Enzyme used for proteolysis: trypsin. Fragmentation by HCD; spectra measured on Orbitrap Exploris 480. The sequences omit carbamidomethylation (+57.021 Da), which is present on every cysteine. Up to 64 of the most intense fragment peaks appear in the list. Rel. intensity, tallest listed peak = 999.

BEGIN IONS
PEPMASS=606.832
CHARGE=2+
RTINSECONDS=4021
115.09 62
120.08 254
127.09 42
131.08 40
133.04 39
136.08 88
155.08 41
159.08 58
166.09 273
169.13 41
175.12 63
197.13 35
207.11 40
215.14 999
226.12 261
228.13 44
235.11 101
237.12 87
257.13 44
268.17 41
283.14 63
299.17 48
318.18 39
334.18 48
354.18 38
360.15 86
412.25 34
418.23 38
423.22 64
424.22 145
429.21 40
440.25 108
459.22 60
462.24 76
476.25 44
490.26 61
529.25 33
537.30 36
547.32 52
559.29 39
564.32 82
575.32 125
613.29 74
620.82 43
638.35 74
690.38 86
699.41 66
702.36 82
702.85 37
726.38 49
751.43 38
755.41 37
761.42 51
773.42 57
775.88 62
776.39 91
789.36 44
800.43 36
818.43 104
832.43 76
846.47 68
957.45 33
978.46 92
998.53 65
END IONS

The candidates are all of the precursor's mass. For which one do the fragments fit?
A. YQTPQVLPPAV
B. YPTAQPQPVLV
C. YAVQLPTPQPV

YAVQLPTPQPV, listed as C. How many b and y ions match? 0 for A, 0 for B and 10 for C.

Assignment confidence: confident
Peak labels: 215.14 y2 | 440.25 y4 | 638.35 y6 | 751.43 y7 | 235.11 b2 | 334.18 b3 | 462.24 b4 | 575.32 b5 | 773.42 b7 | 998.53 b9 | 197.13 y2-H2O | 423.22 y4-NH3 | 755.41 b7-H2O | 207.11 a2 | 547.32 a5 | 299.17 int AVQ | 412.25 int AVQL | 424.22 int PTPQ | 136.08 immonium Y